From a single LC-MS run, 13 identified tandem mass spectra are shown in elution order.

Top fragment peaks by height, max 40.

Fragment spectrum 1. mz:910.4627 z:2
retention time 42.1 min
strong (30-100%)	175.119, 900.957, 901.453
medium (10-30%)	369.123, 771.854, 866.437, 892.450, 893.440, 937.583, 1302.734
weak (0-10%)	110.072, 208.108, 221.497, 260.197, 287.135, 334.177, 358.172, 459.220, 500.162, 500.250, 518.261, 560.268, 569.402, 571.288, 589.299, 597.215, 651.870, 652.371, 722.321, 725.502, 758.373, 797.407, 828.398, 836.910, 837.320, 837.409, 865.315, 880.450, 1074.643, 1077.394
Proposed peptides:
  QPC(+57.02)MPMHPDRPLVIK as its M+1 isotope, probability 90%
Bond coverage: 8 of 14
What each peak is:
110.072: immonium H
208.108: b2-H2O
260.197: y2
369.123: b3-NH3
500.162: b4-NH3
569.402: y5
597.215: b5-NH3
651.870: y11²⁺
652.371: y11²⁺+i
722.321: b12-NH3²⁺
725.502: y6
771.854: b13-NH3²⁺
797.407: y13²⁺
828.398: b14-NH3²⁺
836.910: b14²⁺
837.409: b14²⁺+i
865.315: b7-NH3
900.957: precursor-H2O²⁺
901.453: precursor-NH3²⁺
937.583: y8
1074.643: y9
1077.394: b9-NH3
1302.734: y11

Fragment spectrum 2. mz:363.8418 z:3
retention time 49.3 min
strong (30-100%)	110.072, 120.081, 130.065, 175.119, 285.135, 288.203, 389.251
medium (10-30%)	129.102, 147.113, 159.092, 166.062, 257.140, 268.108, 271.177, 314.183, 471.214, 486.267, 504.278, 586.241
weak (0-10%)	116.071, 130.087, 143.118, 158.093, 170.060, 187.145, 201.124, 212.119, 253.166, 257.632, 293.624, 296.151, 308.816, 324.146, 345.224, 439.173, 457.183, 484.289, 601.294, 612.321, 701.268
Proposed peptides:
  FHWDDTIR, probability 99%
Bond coverage: 6 of 7
What each peak is:
110.072: immonium H
120.081: immonium F
158.093: y1-NH3
159.092: immonium W
175.119: y1
257.140: a2
271.177: y2-NH3
285.135: b2
288.203: y2
293.624: b4²⁺
296.151: HW-CO internal
324.146: HW internal
389.251: y3
439.173: HWD internal
471.214: b3
486.267: y4-H2O
504.278: y4
586.241: b4
601.294: y5-H2O
701.268: b5

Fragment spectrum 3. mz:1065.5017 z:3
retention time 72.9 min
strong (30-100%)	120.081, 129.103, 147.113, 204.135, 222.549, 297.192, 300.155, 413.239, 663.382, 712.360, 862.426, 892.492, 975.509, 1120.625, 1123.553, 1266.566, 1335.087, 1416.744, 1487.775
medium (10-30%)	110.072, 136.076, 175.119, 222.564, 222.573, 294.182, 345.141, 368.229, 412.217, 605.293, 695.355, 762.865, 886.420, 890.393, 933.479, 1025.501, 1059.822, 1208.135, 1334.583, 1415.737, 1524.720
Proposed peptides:
  LGELIHNSC(+57.02)VSAMQEYEEQLKENASEGK as its M+1 isotope, probability 90%
Bond coverage: 11 of 27
What each peak is:
110.072: immonium H
129.103: y1-H2O
136.076: immonium Y
147.113: y1
204.135: y2
300.155: b3
345.141: ASEG internal
413.239: b4
605.293: y6
663.382: b6
762.865: y13²⁺
862.426: y8
975.509: y9
1123.553: b10
1334.583: y23²⁺
1335.087: y23²⁺+i
1524.720: y13

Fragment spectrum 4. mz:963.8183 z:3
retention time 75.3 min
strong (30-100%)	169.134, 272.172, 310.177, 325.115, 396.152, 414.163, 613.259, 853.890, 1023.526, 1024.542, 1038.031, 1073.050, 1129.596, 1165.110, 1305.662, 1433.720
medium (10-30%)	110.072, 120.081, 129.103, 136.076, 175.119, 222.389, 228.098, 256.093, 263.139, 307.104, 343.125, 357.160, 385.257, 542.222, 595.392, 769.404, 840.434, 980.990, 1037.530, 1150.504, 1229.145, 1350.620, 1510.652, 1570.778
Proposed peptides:
  EGSSAQALALYVQHGAPANPQNFNIYK as its M+1 isotope, probability 90%
Bond coverage: 11 of 26
What each peak is:
110.072: immonium H
120.081: immonium F
129.103: y1-H2O
136.076: immonium Y
256.093: b3-H2O
263.139: YV internal
310.177: y2
343.125: b4-H2O
414.163: b5-H2O
542.222: b6-H2O
613.259: b7-H2O
980.990: y17²⁺
1023.526: y8
1037.530: y18²⁺
1038.031: y18²⁺+i
1073.050: y19²⁺
1129.596: y20²⁺
1165.110: y21²⁺
1229.145: y22²⁺
1305.662: y11
1433.720: y13
1570.778: y14

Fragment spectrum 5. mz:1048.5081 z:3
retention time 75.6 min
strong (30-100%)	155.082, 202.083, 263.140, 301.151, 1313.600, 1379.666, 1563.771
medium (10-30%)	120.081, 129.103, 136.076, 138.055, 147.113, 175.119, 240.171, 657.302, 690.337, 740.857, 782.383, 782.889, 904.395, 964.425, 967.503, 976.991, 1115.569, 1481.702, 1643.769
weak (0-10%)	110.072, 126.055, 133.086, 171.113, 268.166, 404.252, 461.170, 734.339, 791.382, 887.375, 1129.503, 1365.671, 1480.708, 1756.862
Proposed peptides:
  QEFQHFSPPSGAPGIPTSYSAYYNISVAK, probability 90%
Bond coverage: 8 of 28
What each peak is:
110.072: immonium H
120.081: immonium F
129.103: y1-H2O
136.076: immonium Y
147.113: y1
268.166: PGI internal
404.252: y4
657.302: b12²⁺
734.339: b14²⁺
782.383: y14²⁺
782.889: y14²⁺+i
887.375: b7-NH3
904.395: b7
1115.569: y10
1313.600: b12
1365.671: y12
1563.771: y14
Probable second peptide in the scan: SNVVDDMVQSNPVLYTPGEEPDHC(+57.02)VVIK (3+), giving b2 202.083, b3 301.151, y8 967.503, y12 1379.666, y13 1480.708, y14 1643.769, y15 1756.862

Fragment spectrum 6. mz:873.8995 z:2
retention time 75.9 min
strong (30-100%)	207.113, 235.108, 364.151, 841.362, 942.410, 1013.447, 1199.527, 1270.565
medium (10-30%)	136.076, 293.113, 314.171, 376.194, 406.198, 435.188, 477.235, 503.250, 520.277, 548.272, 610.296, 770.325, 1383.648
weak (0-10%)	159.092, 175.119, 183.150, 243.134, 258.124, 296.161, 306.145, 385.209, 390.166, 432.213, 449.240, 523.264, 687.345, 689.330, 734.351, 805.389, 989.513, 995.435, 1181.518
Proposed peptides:
  AYELAWATAC(+57.02)SFGGSR, probability 99%
Bond coverage: 12 of 15
What each peak is:
136.076: immonium Y
159.092: immonium W
175.119: y1
207.113: a2
235.108: b2
243.134: EL internal
258.124: AW internal
293.113: YE internal
296.161: ELA-H2O internal
314.171: ELA internal
364.151: b3
376.194: y4
406.198: YEL internal
449.240: a4
477.235: b4
520.277: a5
523.264: y5
548.272: b5
610.296: y6
734.351: b6
770.325: y7
805.389: b7
841.362: y8
942.410: y9
995.435: y10-H2O
1013.447: y10
1181.518: y11-H2O
1199.527: y11
1270.565: y12
1383.648: y13

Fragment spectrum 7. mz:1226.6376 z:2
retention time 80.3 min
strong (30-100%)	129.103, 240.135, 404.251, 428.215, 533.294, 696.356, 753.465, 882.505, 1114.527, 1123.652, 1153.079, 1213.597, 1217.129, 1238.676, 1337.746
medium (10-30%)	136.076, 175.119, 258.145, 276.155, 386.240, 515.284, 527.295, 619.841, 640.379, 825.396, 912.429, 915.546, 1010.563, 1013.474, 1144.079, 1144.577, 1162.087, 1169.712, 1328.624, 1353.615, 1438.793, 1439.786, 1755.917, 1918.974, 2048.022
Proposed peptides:
  RIQEIIEQLDVTTSEYEKEK as its M+1 isotope, probability 90%
Bond coverage: 16 of 19
What each peak is:
129.103: y1-H2O
136.076: immonium Y
258.145: y2-H2O
276.155: y2
386.240: y3-H2O
404.251: y3
515.284: y4-H2O
527.295: b4
533.294: y4
619.841: b10²⁺
640.379: b5
696.356: y5
753.465: b6
825.396: y6
882.505: b7
912.429: y7
1010.563: b8
1013.474: y8
1114.527: y9
1123.652: b9
1144.079: b19-H2O²⁺
1144.577: b19-NH3²⁺
1153.079: b19²⁺
1213.597: y10
1217.129: precursor-H2O²⁺
1238.676: b10
1328.624: y11
1337.746: b11
1438.793: b12
1439.786: b12+i
1755.917: b15
1918.974: b16
2048.022: b17

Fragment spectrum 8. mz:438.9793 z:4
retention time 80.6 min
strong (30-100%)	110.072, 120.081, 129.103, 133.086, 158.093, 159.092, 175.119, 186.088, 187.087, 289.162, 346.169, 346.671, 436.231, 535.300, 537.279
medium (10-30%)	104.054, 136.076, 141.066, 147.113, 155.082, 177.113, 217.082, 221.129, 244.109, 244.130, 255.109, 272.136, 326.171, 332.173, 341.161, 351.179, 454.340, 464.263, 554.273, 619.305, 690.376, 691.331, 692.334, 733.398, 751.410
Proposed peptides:
  NASEMIDKLTLTFNR, probability 90%
Bond coverage: 6 of 14
What each peak is:
104.054: immonium M
120.081: immonium F
158.093: a2
175.119: y1
186.088: b2
255.109: b3-H2O
272.136: y2-NH3
289.162: y2
436.231: y3
537.279: y4
733.398: y6-H2O
751.410: y6

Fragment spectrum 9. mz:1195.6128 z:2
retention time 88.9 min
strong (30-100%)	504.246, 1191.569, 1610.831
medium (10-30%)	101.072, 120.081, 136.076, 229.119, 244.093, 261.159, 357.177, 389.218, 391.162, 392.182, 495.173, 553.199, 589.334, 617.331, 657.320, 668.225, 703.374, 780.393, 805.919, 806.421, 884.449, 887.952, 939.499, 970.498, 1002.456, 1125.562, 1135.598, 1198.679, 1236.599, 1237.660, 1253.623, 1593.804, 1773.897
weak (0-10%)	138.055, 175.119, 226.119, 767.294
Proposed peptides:
  LFQDLYPFIQGEHVLNSQNK, probability 90%
Bond coverage: 9 of 19
What each peak is:
101.072: immonium Q
120.081: immonium F
136.076: immonium Y
229.119: DL internal
244.093: QD internal
261.159: b2
357.177: QDL internal
389.218: b3
391.162: FQD internal
392.182: DLY internal
504.246: b4
589.334: a5
617.331: b5
703.374: y6
780.393: b6
805.919: y14²⁺
806.421: y14²⁺+i
939.499: y8
1125.562: y10
1236.599: y11-NH3
1253.623: y11
1593.804: y14-NH3
1610.831: y14
1773.897: y15

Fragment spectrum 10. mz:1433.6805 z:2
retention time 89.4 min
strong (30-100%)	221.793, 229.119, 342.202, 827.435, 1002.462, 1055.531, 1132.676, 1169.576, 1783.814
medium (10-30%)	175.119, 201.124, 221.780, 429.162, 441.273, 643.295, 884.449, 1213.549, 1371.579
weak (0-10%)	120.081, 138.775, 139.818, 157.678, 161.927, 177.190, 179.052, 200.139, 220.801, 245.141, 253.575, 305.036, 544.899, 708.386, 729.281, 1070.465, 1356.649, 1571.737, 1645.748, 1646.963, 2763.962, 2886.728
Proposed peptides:
  DILVPSEDLTPDSQWDPMPGGPGSLSR, probability 90%
Bond coverage: 9 of 26
What each peak is:
175.119: y1
201.124: a2
229.119: b2
342.202: b3
429.162: PSED internal
441.273: b4
643.295: PSEDLT internal
729.281: PDSQWD internal
827.435: y9
1055.531: y11
1213.549: y23²⁺
1356.649: y13
1571.737: y15
1783.814: y17

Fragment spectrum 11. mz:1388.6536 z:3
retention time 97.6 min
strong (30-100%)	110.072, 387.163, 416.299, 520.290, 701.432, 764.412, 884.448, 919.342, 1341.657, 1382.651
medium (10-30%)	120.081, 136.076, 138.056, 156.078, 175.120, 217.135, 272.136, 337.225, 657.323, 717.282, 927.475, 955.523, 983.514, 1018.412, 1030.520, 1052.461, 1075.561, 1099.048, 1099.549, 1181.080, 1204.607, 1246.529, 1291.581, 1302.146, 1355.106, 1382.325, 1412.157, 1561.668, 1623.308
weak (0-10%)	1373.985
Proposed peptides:
  RDDSNESDVVESLDEIYHTGTFAQIHEMQDLGDKLR as its M+1 isotope, probability 90%
Bond coverage: 16 of 35
What each peak is:
110.072: immonium H
120.081: immonium F
136.076: immonium Y
175.120: y1
272.136: b2
387.163: b3
416.299: y3
701.432: y6
717.282: b6
919.342: b8
1018.412: b9
1030.520: y18²⁺
1052.461: b18²⁺
1075.561: y9
1099.048: y19²⁺
1099.549: y19²⁺+i
1204.607: y10
1246.529: b11
1341.657: y11
1355.106: b24²⁺
1382.325: precursor-H2O³⁺
1382.651: precursor-NH3³⁺
1561.668: b14

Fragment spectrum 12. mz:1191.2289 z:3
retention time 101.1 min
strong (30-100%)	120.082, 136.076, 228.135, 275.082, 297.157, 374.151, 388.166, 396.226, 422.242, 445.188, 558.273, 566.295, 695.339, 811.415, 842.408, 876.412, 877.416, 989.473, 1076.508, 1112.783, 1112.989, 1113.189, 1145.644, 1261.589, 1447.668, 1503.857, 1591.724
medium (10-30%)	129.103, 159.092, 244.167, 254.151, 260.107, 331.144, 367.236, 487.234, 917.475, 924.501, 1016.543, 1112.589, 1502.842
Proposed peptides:
  INC(+57.02)VAPGVIYSQTAVENYGSWGQSFFEGSFQK as its M+1 isotope, probability 90%
Bond coverage: 15 of 31
What each peak is:
120.082: immonium F
129.103: y1-H2O
136.076: immonium Y
159.092: immonium W
228.135: b2
254.151: PGV internal
260.107: C(+57.02)V internal
275.082: NC(+57.02) internal
331.144: C(+57.02)VA internal
367.236: PGVI internal
374.151: NC(+57.02)V internal
388.166: b3
422.242: y3
445.188: NC(+57.02)VA internal
487.234: b4
558.273: b5
566.295: y5
695.339: y6
811.415: b8
842.408: y7
924.501: b9
989.473: y8
1076.508: y9
1261.589: y11
1447.668: y12
1591.724: y14

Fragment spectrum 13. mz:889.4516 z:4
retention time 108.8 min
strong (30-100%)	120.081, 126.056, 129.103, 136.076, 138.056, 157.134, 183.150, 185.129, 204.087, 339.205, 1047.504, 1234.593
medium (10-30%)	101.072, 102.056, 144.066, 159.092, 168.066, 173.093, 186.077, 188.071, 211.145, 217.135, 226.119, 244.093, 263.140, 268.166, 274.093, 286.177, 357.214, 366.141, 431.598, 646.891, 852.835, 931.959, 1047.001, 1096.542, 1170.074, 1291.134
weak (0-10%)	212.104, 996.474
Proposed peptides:
  AITAIFDQLLEFVTEGSHFVEATYKNPELDR as its M+1 isotope, probability 90%
Bond coverage: 10 of 30
What each peak is:
101.072: immonium Q
102.056: immonium E
120.081: immonium F
136.076: immonium Y
157.134: a2
173.093: TA internal
185.129: b2
212.104: NP internal
244.093: DQ internal
268.166: b3-H2O
286.177: b3
339.205: b4-H2O
357.214: b4
931.959: y16²⁺
996.474: y17²⁺
1047.001: y18²⁺
1047.504: y18²⁺+i
1096.542: y19²⁺
1170.074: y20²⁺
1234.593: y21²⁺
1291.134: y22²⁺

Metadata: Sample origin: Homo sapiens. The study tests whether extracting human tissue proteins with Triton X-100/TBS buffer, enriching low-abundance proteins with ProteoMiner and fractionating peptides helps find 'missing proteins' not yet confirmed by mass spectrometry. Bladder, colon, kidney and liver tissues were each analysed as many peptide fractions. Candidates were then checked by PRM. The sample: material: kidney tissue; method: LC-MS/MS, Q Exactive HF. Proteolysis was carried out with trypsin. Acquired with HCD fragmentation.